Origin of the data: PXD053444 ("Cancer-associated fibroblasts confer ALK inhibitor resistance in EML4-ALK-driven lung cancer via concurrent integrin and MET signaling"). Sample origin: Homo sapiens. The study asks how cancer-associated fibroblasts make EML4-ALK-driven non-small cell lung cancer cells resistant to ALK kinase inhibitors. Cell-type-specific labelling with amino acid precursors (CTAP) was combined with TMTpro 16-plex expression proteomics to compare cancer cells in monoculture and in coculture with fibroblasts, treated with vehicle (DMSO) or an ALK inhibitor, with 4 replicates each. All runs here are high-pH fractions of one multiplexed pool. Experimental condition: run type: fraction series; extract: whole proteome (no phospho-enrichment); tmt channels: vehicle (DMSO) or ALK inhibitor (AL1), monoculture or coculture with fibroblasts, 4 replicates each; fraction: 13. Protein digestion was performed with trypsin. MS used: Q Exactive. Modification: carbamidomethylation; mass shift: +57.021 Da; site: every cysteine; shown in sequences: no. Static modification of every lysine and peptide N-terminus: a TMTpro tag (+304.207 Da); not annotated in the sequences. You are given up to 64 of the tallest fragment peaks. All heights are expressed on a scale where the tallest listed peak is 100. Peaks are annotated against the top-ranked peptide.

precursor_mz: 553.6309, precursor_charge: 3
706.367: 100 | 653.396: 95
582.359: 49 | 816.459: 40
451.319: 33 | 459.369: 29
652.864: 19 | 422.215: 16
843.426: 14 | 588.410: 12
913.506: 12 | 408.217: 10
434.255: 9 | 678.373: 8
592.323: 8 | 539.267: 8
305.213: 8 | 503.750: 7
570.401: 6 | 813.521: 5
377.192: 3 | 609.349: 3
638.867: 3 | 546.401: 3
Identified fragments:
  451.319 y1
  582.359 y2
  653.396 y3
  816.459 y4
  434.255 b1
  592.323 b3
  706.367 b4
  843.426 b5
  422.215 b5++
  503.750 b6++
  539.267 b7++
  678.373 a4
  305.213 tag ion
Possible identities:
1. ETGNHYAMK (confident)
Elemental formula: C60[13C]14H117N15[15N]4O21S; Calculated monoisotopic mass: 1657.8743 Da; Share of listed intensity explained: 79%; Bond coverage: 7 of 8; From protein: cAMP-dependent protein kinase catalytic subunit alpha (PRKACA, P17612); Order not shown by the fragments: T2-G3